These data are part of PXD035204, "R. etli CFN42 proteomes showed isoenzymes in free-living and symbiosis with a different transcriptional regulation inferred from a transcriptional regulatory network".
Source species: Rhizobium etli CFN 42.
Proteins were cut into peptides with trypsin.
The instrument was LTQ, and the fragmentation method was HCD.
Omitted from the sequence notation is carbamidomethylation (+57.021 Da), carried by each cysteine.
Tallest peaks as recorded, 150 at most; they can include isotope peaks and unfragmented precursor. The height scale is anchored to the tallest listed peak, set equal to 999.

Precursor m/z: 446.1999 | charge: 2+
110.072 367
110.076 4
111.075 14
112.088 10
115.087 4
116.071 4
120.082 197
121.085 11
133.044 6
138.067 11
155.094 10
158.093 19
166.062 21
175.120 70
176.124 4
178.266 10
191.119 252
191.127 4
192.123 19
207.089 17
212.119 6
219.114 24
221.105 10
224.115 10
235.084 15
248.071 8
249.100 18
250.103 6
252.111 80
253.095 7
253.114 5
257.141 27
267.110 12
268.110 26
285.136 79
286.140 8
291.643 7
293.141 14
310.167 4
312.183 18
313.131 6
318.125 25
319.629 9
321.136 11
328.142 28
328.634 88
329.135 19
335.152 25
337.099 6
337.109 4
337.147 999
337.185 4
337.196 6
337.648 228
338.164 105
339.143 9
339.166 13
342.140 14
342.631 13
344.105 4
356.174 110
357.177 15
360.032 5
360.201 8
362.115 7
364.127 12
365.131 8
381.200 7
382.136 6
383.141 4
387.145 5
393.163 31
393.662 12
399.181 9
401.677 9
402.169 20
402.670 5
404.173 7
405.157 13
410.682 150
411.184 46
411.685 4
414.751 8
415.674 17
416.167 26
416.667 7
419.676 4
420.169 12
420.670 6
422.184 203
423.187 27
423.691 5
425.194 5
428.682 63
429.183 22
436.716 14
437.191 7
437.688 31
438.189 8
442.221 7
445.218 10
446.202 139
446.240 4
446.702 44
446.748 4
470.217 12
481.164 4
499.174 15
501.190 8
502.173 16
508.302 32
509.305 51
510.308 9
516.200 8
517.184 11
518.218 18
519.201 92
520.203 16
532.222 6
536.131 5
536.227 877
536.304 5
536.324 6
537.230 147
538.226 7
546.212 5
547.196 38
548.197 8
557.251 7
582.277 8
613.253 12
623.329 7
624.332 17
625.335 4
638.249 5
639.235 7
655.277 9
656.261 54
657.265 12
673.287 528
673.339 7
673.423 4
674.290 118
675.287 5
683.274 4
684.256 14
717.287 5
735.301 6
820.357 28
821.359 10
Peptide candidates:
1. AFHNSCR (0.99)
Formula: C36H54N14O11S | Calculated mass: 890.3817 Da | Precursor mass error: +4.0 ppm | Bond coverage: 6 of 6 | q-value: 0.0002 | Species: Rhizobium etli | Observed mass: 890.385 Da
Assignments: {"110.072": "immonium H", "111.075": "immonium H M+1", "112.088": "immonium R-NH3", "120.082": "immonium F", "121.085": "immonium F M+1", "133.044": "immonium C(cam)", "158.093": "y(1)-NH3", "175.120": "y(1)", "176.124": "y(1) M+1", "191.119": "a(2)", "192.123": "a(2) M+1", "219.114": "b(2)", "224.115": "internal HN-CO", "248.071": "internal SC", "252.111": "internal HN", "253.114": "internal HN M+1", "257.141": "internal FH-CO", "285.136": "internal FH", "286.140": "internal FH M+1", "318.125": "y(2)-NH3", "328.142": "y(5)-H2O^2+", "328.634": "y(5)-NH3^2+", "329.135": "y(5)-NH3^2+ M+1", "335.152": "y(2)", "337.147": "y(5)^2+", "337.648": "y(5)^2+ M+1", "338.164": "b(3)-H2O", "339.143": "internal HNS", "339.166": "b(3)-H2O M+1", "344.105": "internal NSC-H2O", "356.174": "b(3)", "357.177": "b(3) M+1", "362.115": "internal NSC", "399.181": "internal FHN", "401.677": "y(6)-H2O^2+", "402.169": "y(6)-NH3^2+", "402.670": "y(6)-NH3^2+ M+1", "404.173": "y(3)-H2O", "405.157": "y(3)-NH3", "410.682": "y(6)^2+", "411.184": "y(6)^2+ M+1", "411.685": "y(6)^2+ M+2", "422.184": "y(3)", "423.187": "y(3) M+1", "437.191": "prec-H2O^2+", "437.688": "prec-NH3^2+", "438.189": "prec-NH3^2+ M+1", "442.221": "a(4)", "446.202": "prec^2+", "446.702": "prec^2+ M+1", "470.217": "b(4)", "499.174": "internal HNSC", "518.218": "y(4)-H2O", "519.201": "y(4)-NH3", "520.203": "y(4)-NH3 M+1", "536.227": "y(4)", "537.230": "y(4) M+1", "557.251": "b(5)", "655.277": "y(5)-H2O", "656.261": "y(5)-NH3", "657.265": "y(5)-NH3 M+1", "673.287": "y(5)", "674.290": "y(5) M+1", "675.287": "y(5) M+2", "717.287": "b(6)", "820.357": "y(6)", "821.359": "y(6) M+1"}